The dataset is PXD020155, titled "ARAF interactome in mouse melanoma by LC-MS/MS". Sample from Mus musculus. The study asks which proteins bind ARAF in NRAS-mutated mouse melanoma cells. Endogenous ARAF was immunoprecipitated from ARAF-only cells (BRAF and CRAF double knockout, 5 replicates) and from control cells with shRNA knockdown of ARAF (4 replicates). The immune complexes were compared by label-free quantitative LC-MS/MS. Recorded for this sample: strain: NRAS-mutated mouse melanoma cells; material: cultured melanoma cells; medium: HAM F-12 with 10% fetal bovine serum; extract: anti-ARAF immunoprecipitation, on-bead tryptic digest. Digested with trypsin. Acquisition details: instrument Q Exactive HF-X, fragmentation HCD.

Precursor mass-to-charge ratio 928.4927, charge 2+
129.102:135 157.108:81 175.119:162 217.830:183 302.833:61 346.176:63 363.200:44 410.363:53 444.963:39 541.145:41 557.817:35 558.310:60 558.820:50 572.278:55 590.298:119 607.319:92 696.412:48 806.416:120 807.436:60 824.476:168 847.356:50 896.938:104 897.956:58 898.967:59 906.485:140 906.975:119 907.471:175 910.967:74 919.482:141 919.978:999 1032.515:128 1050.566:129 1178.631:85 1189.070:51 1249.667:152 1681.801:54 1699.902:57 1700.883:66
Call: RQGLLQQPEQAPFTSR, firm
PTMs: none
Formula: C80H130N26O25
Calculated monoisotopic mass: 1854.9700 Da
Source protein: HECT domain E3 ubiquitin protein ligase 4 (Hectd4, E9Q2E4)
Matched peaks: 175.119 y1, 363.200 y3, 607.319 y5, 806.416 y7, 1032.515 y9, 696.412 b6, 824.476 b7, 1050.566 b9, 1178.631 b10, 1249.667 b11, 157.108 y1-H2O, 346.176 y3-NH3, 590.298 y5-NH3, 572.278 y10-NH3²⁺, 919.482 precursor-H2O²⁺, 919.978 precursor-NH3²⁺